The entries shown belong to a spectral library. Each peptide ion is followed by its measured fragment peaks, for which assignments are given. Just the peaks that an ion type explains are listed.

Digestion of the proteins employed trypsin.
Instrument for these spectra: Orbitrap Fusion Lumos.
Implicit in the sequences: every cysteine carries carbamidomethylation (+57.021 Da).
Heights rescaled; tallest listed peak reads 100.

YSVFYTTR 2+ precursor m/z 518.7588
> (120.081,9) <imm F>
> (136.076,54) <imm Y>
> (159.113,4) <internal SV-CO>
> (175.119,8) <y1>
> (187.108,2) <internal SV>
> (219.150,5) <internal VF-CO>
> (223.108,23) <a2>
> (233.092,14) <b2-H2O>
> (247.143,2) <internal VF>
> (251.103,15) <b2>
> (259.141,4) <y2-NH3>
> (276.167,2) <y2>
> (283.144,3) <internal FY-CO>
> (311.140,3) <internal FY>
> (332.161,9) <b3-H2O>
> (334.177,2) <internal SVF>
> (360.189,4) <y3-NH3>
> (377.215,10) <y3>
> (522.267,2) <y4-H2O>
> (523.253,4) <y4-NH3>
> (540.279,41) <y4>
> (669.335,2) <y5-H2O>
> (670.322,4) <y5-NH3>
> (687.346,100) <y5>
> (786.413,58) <y6>
> (855.440,5) <y7-H2O>
> (873.449,65) <y7>
Confidence: near certain, 99%

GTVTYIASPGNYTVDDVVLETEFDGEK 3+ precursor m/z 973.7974
> (201.123,13) <internal TV>
> (213.087,8) <internal ET-H2O>
> (231.097,8) <internal ET>
> (237.123,8) <internal TY-CO>
> (240.134,10) <b3-H2O>
> (243.134,9) <internal LE>
> (258.144,9) <b3>
> (265.118,13) <internal TY>
> (269.123,19) <internal PGN>
> (330.130,10) <internal VDD>
> (333.176,50) <y3>
> (341.182,15) <b4-H2O>
> (359.191,10) <b4>
> (430.192,8) <y4-H2O>
> (432.185,14) <internal PGNY>
> (448.203,30) <y4>
> (504.244,21) <b5-H2O>
> (522.252,9) <b5>
> (595.271,50) <y5>
> (617.323,12) <b6-H2O>
> (632.301,8) <internal PGNYTV>
> (706.293,8) <y6-H2O>
> (724.311,20) <y6>
> (775.393,11) <b8-H2O>
> (807.344,8) <y7-H2O>
> (825.359,73) <y7>
> (936.394,27) <y8-H2O>
> (954.402,71) <y8>
> (1049.468,10) <y9-H2O>
> (1067.479,100) <y9>
> (1148.531,8) <y10-H2O>
> (1166.548,63) <y10>
> (1380.640,11) <y12>
> (1495.665,16) <y13>
Confidence: near certain, 99%

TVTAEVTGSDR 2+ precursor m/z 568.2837
> (145.097,4) <internal TA-CO>
> (173.093,7) <internal TA>
> (173.129,58) <a2>
> (175.120,20) <y1>
> (201.124,24) <b2>
> (273.120,2) <y2-NH3>
> (284.163,5) <b3-H2O>
> (302.136,7) <internal TAE>
> (302.173,4) <b3>
> (355.201,3) <b4-H2O>
> (434.203,10) <y4>
> (484.243,2) <b5-H2O>
> (535.252,29) <y5>
> (634.325,27) <y6>
> (745.358,5) <y7-H2O>
> (763.367,32) <y7>
> (834.405,29) <y8>
> (917.449,7) <y9-H2O>
> (935.455,100) <y9>
Confidence: near certain, 99%

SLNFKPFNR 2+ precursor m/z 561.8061
> (120.081,9) <imm F>
> (173.128,36) <a2>
> (175.119,8) <y1>
> (201.124,17) <b2>
> (226.156,1) <internal KP>
> (228.134,2) <internal LN>
> (234.124,10) <internal NF-CO>
> (245.127,2) <internal PF>
> (262.119,3) <internal NF>
> (272.136,2) <y2-NH3>
> (276.171,5) <internal FK>
> (298.141,3) <b3-NH3>
> (315.167,15) <b3>
> (359.172,2) <internal PFN>
> (436.230,2) <y3>
> (515.272,2) <y4-H2O>
> (516.258,9) <y4-NH3>
> (533.284,100) <y4>
> (644.351,4) <y5-NH3>
> (661.378,36) <y5>
> (791.423,3) <y6-NH3>
> (808.447,37) <y6>
> (905.463,18) <y7-NH3>
> (922.489,62) <y7>
> (1035.576,5) <y8>
Confidence: near certain, 99%

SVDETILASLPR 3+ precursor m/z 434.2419
> (157.133,4) <internal LA-CO>
> (159.113,34) <a2>
> (173.128,3) <internal SL-CO>
> (175.119,15) <y1>
> (185.129,3) <internal LA>
> (187.108,8) <b2>
> (187.144,5) <internal TI-CO>
> (197.129,5) <internal TI-H2O>
> (201.123,3) <internal SL>
> (215.139,3) <internal TI>
> (217.082,7) <internal DE-CO>
> (245.077,18) <internal DE>
> (255.146,37) <y2-NH3>
> (272.171,22) <y2>
> (302.136,9) <b3>
> (328.114,30) <internal DET-H2O>
> (346.125,17) <internal DET>
> (368.232,3) <y3-NH3>
> (385.256,8) <y3>
> (403.180,3) <a4>
> (431.178,3) <b4>
> (472.288,57) <y4>
> (514.215,15) <b5-H2O>
> (525.314,8) <y5-H2O>
> (532.224,9) <b5>
> (543.326,100) <y5>
> (627.299,4) <b6-H2O>
> (638.402,4) <y6-H2O>
> (656.405,46) <y6>
> (769.491,5) <y7>
> (870.537,3) <y8>
Confidence: near certain, 99%

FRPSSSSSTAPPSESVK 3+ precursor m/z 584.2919
> (147.112,1) <y1>
> (287.149,4) <b2-NH3>
> (304.176,3) <b2>
> (333.213,2) <y3>
> (411.187,3) <internal PPSE>
> (498.219,3) <internal PPSES>
> (549.286,3) <y5>
> (557.281,2) <b5-H2O>
> (575.293,4) <b5>
> (597.286,5) <internal PPSESV>
> (628.329,1) <y6-H2O>
> (634.326,1) <a6>
> (644.315,9) <b6-H2O>
> (646.340,28) <y6>
> (662.323,8) <b6>
> (721.357,4) <a7>
> (725.381,5) <y7-H2O>
> (731.346,11) <b7-H2O>
> (743.392,100) <y7>
> (749.354,13) <b7>
> (808.396,3) <a8>
> (814.429,8) <y8>
> (818.378,14) <b8-H2O>
> (836.390,6) <b8>
> (909.439,5) <a9>
> (915.480,2) <y9>
> (919.426,23) <b9-H2O>
> (937.438,8) <b9>
> (980.478,12) <a10>
> (990.466,2) <b10-H2O>
> (1008.474,9) <b10>
Confidence: near certain, 99%